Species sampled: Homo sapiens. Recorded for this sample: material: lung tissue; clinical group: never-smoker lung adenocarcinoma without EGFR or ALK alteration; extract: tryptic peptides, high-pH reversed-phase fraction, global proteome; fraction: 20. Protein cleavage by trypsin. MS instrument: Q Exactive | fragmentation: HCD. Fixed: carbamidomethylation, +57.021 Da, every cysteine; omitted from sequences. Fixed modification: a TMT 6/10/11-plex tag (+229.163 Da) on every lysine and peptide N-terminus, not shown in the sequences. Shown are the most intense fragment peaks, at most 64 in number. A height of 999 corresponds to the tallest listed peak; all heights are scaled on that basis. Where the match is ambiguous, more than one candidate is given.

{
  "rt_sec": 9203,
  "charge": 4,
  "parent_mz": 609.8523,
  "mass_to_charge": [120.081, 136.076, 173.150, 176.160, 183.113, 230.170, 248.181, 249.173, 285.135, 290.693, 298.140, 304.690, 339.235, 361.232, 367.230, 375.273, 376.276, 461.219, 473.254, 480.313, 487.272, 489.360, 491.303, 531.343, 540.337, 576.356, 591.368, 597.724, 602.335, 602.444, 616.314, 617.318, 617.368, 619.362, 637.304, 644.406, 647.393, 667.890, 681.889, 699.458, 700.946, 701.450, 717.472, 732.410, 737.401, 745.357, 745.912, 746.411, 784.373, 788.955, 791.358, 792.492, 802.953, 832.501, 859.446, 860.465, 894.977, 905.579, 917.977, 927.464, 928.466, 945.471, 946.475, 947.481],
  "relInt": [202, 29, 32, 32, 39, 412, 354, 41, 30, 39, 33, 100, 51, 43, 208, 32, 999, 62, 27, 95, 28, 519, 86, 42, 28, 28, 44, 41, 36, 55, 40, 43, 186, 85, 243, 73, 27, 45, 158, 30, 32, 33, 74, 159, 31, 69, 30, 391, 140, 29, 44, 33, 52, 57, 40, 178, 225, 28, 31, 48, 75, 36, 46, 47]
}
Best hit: HLQLAIRGDEELDS[+27.9949]LIK
Estimated confidence: strong
Formula: C102[13C]8H184N26[15N]2O33 | Theoretical neutral mass: 2435.3790 Da | Precursor mass error: +0.5 ppm | Bond coverage: 15 of 16 | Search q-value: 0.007
Fragment ions:
376.276	y_1
489.360	y_2
602.444	y_3
717.472	y_4
832.501	y_5
602.335	y_8++
367.230	b_1
480.313	b_2
304.690	b_3++
361.232	b_4++
792.492	b_5
905.579	b_6
531.343	b_7++
617.368	b_9++
681.889	b_10++
746.411	b_11++
802.953	b_12++
860.465	b_13++
917.977	b_14++
699.458	y_4-H2O
737.401	b_11-H2O++
339.235	a_1
230.170	cleaved tag